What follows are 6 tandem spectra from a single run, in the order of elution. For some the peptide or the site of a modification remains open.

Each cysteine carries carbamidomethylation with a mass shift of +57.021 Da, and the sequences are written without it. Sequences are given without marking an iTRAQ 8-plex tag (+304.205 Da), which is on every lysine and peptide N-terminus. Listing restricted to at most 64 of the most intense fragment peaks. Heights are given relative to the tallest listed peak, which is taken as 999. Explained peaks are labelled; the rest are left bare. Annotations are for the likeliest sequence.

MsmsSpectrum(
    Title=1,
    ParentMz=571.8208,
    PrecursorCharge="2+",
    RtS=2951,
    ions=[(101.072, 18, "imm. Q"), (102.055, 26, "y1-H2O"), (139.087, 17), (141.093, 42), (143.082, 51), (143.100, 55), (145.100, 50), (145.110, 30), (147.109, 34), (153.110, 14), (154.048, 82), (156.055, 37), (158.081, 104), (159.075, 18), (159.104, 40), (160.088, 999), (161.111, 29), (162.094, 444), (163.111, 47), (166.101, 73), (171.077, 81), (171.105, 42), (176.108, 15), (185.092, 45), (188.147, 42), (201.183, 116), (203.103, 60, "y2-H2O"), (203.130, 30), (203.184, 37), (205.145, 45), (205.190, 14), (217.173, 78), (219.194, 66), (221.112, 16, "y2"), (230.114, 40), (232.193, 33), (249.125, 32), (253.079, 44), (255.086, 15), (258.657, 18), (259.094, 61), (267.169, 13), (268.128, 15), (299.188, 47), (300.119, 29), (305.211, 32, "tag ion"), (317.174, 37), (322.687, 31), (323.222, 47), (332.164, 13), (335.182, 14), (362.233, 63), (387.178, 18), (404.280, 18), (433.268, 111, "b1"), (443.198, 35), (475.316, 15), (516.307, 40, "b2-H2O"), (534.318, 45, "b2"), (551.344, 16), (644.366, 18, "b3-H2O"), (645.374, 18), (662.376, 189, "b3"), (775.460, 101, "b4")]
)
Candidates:
- QTQIFTT, probability 0.50
- none of these, probability 0.50
Observed mass: 1141.627 Da

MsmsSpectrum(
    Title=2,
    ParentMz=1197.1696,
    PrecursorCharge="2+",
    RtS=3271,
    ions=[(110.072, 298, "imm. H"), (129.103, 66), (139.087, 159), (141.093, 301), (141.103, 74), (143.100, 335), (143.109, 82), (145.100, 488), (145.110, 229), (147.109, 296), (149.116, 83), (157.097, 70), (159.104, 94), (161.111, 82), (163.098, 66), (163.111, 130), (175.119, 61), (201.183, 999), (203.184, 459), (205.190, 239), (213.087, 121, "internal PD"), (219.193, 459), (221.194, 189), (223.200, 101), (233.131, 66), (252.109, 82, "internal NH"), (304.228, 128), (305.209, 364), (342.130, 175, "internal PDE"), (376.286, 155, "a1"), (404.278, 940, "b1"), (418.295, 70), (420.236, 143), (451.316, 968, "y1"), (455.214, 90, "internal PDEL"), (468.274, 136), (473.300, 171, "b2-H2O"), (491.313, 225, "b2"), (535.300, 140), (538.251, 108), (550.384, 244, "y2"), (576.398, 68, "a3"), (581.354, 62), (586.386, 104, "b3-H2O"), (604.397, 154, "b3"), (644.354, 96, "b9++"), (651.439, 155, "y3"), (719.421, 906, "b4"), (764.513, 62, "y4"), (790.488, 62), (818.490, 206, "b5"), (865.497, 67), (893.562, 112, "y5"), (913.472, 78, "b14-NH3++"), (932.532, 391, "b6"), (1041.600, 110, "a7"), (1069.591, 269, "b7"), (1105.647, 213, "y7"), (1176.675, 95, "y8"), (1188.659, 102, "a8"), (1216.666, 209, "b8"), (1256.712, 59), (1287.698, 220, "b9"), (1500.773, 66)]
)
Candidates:
- VSLDVNHFAPDELTVK picked at isotope +1, probability 0.99
Species: Homo sapiens | Observed mass: 2392.325 Da (M+1 peak)

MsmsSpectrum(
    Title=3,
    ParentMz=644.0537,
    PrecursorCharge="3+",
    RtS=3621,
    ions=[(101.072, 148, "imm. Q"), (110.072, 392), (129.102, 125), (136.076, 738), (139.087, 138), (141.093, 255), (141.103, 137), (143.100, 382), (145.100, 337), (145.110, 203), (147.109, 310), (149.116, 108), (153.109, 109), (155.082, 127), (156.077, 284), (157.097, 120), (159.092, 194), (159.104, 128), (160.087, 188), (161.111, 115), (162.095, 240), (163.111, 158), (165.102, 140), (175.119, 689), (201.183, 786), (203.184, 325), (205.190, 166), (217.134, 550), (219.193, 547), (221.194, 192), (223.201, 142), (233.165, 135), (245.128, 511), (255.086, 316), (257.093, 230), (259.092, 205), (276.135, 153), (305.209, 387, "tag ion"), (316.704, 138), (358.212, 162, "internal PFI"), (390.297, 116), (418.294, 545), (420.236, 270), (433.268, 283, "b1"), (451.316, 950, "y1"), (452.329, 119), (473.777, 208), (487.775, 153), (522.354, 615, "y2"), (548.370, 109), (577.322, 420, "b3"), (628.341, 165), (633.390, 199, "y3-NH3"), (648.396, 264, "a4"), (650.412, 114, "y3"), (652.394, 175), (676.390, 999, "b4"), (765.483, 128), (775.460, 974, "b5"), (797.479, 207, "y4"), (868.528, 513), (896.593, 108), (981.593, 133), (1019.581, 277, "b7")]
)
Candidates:
- QSGVVPFIFQAK picked at isotope +1, probability 0.99
Species: Homo sapiens | Observed mass: 1929.139 Da (M+1 peak)

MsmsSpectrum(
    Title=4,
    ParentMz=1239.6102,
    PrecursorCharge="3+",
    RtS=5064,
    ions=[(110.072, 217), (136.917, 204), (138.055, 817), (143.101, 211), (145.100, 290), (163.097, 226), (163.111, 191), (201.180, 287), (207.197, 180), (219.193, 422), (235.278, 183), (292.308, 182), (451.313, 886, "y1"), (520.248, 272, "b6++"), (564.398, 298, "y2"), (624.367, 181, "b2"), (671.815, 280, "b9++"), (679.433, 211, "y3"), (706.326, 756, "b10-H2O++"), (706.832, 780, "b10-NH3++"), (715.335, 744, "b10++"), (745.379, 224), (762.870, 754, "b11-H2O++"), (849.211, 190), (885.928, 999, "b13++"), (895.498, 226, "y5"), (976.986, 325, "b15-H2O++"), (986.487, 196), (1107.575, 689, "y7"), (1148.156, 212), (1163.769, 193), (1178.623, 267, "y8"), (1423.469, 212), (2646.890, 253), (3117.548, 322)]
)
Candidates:
- YRGDQDATMSILDISMMTGFAPDTDDLK picked at isotope +1, probability 0.90
Species: Homo sapiens | Observed mass: 3715.809 Da (M+1 peak)

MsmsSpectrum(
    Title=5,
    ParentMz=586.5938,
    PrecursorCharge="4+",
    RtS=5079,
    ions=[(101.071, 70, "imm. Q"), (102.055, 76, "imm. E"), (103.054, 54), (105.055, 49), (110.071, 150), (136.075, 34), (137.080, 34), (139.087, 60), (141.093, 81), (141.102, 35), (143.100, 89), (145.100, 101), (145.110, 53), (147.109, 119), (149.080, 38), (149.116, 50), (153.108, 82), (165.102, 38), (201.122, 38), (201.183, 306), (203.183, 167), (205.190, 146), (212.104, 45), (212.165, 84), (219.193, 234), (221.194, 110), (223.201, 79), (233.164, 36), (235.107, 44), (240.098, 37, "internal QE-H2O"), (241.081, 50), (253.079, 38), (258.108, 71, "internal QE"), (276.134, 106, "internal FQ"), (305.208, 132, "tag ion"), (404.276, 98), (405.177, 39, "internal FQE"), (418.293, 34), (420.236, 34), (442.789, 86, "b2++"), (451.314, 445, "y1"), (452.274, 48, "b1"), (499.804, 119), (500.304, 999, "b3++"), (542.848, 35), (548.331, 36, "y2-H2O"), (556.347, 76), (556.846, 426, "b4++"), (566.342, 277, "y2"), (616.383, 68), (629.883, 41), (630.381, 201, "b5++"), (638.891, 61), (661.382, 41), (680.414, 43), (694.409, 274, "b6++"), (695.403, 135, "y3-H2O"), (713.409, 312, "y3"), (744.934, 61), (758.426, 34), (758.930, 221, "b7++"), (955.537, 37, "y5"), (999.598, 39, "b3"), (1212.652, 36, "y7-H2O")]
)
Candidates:
- FKDIFQEIFDK picked at isotope +1, probability 0.99
Species: Homo sapiens | Observed mass: 2342.346 Da (M+1 peak)

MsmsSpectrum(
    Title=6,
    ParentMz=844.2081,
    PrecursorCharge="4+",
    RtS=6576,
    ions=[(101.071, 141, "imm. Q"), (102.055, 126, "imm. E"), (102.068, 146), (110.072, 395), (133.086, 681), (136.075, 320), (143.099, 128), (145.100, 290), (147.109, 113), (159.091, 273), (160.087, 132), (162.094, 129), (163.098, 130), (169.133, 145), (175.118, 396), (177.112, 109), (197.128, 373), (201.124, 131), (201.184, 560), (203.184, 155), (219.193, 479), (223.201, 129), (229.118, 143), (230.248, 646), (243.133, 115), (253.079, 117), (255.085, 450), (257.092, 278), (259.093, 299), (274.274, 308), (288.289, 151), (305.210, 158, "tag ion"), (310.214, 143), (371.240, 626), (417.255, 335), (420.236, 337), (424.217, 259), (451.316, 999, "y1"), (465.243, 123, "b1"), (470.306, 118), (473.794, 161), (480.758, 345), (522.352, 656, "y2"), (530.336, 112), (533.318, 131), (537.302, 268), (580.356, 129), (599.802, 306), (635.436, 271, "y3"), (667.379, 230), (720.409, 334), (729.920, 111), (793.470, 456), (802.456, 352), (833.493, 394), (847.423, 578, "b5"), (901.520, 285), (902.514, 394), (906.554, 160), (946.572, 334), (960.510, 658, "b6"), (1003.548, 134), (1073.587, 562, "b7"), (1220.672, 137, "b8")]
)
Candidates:
- CGPIDLLFVLDSSESIGLQNFEIAK, probability 0.90
Species: Homo sapiens | Observed mass: 3372.803 Da

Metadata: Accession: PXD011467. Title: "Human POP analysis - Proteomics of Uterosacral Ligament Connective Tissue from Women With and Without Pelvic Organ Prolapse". The material is from Homo sapiens. Digestion was done with trypsin. Spectrometer: Q Exactive.